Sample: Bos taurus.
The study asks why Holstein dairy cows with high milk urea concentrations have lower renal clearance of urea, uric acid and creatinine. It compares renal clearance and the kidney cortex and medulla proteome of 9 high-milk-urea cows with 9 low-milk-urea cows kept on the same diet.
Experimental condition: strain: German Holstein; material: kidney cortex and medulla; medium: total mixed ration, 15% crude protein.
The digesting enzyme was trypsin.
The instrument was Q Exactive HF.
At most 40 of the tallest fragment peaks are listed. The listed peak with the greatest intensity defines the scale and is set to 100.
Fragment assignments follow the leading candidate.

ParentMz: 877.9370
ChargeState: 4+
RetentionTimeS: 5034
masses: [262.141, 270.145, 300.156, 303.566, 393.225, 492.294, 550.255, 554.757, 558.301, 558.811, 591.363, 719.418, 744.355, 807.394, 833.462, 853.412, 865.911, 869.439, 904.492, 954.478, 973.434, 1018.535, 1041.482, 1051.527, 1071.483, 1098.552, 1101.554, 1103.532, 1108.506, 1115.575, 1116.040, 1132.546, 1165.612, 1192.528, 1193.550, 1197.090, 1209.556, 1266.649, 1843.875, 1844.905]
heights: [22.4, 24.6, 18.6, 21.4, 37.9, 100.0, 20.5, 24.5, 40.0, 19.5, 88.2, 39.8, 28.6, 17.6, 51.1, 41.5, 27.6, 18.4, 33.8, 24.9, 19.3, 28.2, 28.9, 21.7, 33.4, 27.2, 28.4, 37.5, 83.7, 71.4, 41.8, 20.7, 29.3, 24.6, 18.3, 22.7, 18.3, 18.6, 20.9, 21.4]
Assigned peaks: 393.225 y3 +FAR, 492.294 y4 +V, 591.363 y5 +V, 719.418 y6 +Q, 833.462 y7 +N, 904.492 y8 +A, 1018.535 y9 +N, 558.301 y10^2 +P, 744.355 b6, 954.478 b8 +PI, 1101.554 b9 +F, 1844.905 b16, 1051.527 b18^2 +KE, 1116.040 b19^2 +E, 1098.552 y10-NH3, 550.255 KEEY internal
Best match: FSQMLHPIFEEASN(+0.98)VIKEEYPNANQVVFAR
Est. probability: 45%
Competing matches: FSQMLHPIFEEASNVIKEEYPNANQVVFAR isolated at M+1 - 25%; another sequence or form - 30%